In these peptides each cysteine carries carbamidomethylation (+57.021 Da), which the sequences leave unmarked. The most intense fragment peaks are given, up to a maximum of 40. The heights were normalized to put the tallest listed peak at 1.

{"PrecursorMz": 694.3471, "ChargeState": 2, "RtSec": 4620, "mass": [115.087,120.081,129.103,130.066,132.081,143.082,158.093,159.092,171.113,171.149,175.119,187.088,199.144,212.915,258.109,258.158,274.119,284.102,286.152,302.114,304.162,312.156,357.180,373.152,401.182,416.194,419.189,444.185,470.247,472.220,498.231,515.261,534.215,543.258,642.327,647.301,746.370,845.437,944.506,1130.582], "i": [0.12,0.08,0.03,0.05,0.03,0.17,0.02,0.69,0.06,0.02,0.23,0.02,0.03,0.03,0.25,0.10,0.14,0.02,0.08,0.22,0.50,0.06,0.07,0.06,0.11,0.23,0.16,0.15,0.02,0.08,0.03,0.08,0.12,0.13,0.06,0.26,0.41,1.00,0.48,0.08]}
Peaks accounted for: y1 at 175.119, y2 at 304.162, y3 at 419.189, y4 at 534.215, y5 at 647.301, y6 at 746.370, y7 at 845.437, y8 at 944.506, y9 at 1130.582, b2 at 143.082, b3 at 258.109, b4 at 444.185, b5 at 543.258, b6 at 642.327, y1-NH3 at 158.093, y2-H2O at 286.152, y3-H2O at 401.182, a2 at 115.087, a4 at 416.194, a5 at 515.261, internal VV-CO at 171.149, internal VV at 199.144, internal DW-CO at 274.119, internal DW at 302.114, internal ADW at 373.152, internal ADWV at 472.220, immonium W at 159.092
Top candidate: AADWVVVIDDER - almost certain
Mass error: +1.2 ppm
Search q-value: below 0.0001
Observed mass: 1386.680 Da
Order not shown by the fragments: none

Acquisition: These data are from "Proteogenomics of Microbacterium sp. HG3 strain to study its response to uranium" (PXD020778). This one is from Microbacterium sp. For digestion, trypsin was used. Mass spectrometer used: Q Exactive HF.